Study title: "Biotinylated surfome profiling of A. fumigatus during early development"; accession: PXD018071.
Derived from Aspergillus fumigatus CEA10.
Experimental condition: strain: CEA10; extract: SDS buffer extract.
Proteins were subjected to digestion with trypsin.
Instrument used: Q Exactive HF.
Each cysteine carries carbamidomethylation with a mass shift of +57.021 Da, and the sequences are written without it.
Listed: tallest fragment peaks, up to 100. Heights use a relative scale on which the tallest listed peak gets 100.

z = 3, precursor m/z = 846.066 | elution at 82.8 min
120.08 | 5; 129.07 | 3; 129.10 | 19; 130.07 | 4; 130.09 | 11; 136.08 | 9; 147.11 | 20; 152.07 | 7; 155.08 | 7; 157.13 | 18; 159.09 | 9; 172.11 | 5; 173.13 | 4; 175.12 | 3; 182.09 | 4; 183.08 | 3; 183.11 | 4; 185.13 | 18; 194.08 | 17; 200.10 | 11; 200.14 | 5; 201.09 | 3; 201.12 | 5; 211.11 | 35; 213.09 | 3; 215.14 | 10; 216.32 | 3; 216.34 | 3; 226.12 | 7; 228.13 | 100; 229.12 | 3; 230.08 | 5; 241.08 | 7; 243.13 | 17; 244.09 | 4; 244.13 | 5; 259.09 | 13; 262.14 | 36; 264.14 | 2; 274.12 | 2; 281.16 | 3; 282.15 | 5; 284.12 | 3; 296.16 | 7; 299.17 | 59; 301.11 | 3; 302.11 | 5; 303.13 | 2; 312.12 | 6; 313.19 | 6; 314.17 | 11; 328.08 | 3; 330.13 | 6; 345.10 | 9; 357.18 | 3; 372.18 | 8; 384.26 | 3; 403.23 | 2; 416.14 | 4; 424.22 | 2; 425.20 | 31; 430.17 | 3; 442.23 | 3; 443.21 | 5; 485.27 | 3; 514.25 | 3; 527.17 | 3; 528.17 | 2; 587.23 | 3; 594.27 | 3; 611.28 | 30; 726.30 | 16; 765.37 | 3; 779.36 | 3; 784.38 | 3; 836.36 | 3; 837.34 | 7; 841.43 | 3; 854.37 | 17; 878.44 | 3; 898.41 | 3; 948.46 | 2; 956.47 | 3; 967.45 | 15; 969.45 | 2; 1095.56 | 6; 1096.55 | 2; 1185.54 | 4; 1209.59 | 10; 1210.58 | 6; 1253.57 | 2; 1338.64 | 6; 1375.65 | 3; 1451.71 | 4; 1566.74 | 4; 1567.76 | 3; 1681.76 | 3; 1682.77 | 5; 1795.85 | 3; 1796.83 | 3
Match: VQALEEANN[Deamidated]DLENKIQDWYDK
Chance of being right: 0.75
Other possibilities: VQALEEAN[Deamidated]NDLENKIQDWYDK [0.20]
Positional isomers that this scan does not fully resolve.
Species: Homo sapiens; Observed mass: 2535.176 Da
Labelled peaks (top candidate):
129.10 y1-H2O
130.09 y1-NH3
136.08 imm. Y
147.11 y1
157.13 int(AL-CO)
159.09 imm. W
172.11 int(QA-CO)
183.08 int(EA-H2O)
185.13 int(AL)
200.10 int(QA)
200.14 a2
201.09 int(EA)
211.11 b2-NH3
215.14 int(LE-CO)
228.13 b2
230.08 int(NN[Deamidated])
241.08 int(EE-H2O)
243.13 int(LE)
244.09 int(EN)
244.13 y2-H2O
259.09 int(EE)
262.14 y2
274.12 int(DW-CO)
281.16 b3-H2O
282.15 b3-NH3
296.16 int(ALE-H2O)
299.17 b3
301.11 int(ANN[Deamidated])
302.11 int(DW)
312.12 int(EEA-H2O)
313.19 int(QAL)
314.17 int(ALE)
330.13 int(EEA)
345.10 int(NN[Deamidated]D)
357.18 int(LEN)
372.18 int(LEE)
416.14 int(ANN[Deamidated]D)
425.20 y3
430.17 int(QDW)
442.23 int(QALE)
443.21 int(ALEE)
485.27 int(LENK)
611.28 y4
726.30 y5
836.36 y6-H2O
837.34 y6-NH3
854.37 y6
898.41 y14++
967.45 y7
1209.59 y9
1338.64 y10
1451.71 y11
1566.74 y12
1681.76 y13
1682.77 y13 isotope